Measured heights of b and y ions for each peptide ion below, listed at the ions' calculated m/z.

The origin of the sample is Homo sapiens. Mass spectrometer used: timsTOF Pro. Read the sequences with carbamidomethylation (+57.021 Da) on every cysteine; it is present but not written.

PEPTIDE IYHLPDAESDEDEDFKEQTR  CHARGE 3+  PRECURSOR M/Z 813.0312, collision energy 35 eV
276.167 61 y(2)
331.185 37 y(5)(2+)
370.192 21 b(6)(2+)
404.225 14 y(3)
404.719 46 y(6)(2+)
414.214 92 b(3)
462.233 36 y(7)(2+)
526.754 51 y(8)(2+)
527.298 100 b(4)
533.268 69 y(4)
571.262 19 b(10)(2+)
584.267 59 y(9)(2+)
635.783 44 b(11)(2+)
648.789 21 y(10)(2+)
661.363 47 y(5)
693.296 24 b(12)(2+)
739.377 29 b(6)
749.818 34 y(12)(2+)
757.818 50 b(13)(2+)
808.431 29 y(6)
810.414 18 b(7)
814.340 25 y(13)(2+)
815.331 20 b(14)(2+)
849.858 26 y(14)(2+)
907.372 32 y(15)(2+)
923.458 12 y(7)
939.457 6 b(8)
955.898 88 y(16)(2+)
1012.440 76 y(17)(2+)
1052.501 21 y(8)
1080.969 33 y(18)(2+)
1081.464 66 b(18)(2+)
1141.516 5 b(10)
1167.528 32 y(9)
1270.559 16 b(11)
1296.570 13 y(10)
1385.586 19 b(12)
1498.629 10 y(12)

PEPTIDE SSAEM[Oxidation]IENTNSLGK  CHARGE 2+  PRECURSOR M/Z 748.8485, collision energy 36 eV
204.134 47 y(2)
246.108 43 b(3)
317.218 23 y(3)
375.151 33 b(4)
404.250 39 y(4)
518.293 71 y(5)
522.186 61 b(5)
619.341 17 y(6)
635.271 41 b(6)
733.384 100 y(7)
764.313 37 b(7)
862.427 44 y(8)
878.356 25 b(8)
975.511 53 y(9)
1093.447 37 b(10)
1122.546 31 y(10)
1251.589 8 y(11)
1322.626 15 y(12)

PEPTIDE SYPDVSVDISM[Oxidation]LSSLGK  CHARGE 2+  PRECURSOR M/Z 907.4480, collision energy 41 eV
251.103 58 b(2)
404.250 28 y(4)
491.282 12 y(5)
649.283 9 b(6)
838.434 28 y(8)
951.518 57 y(9)
976.462 100 b(9)
1066.545 33 y(10)
1165.613 9 y(11)
1210.530 30 b(11)
1252.645 19 y(12)
1466.741 52 y(14)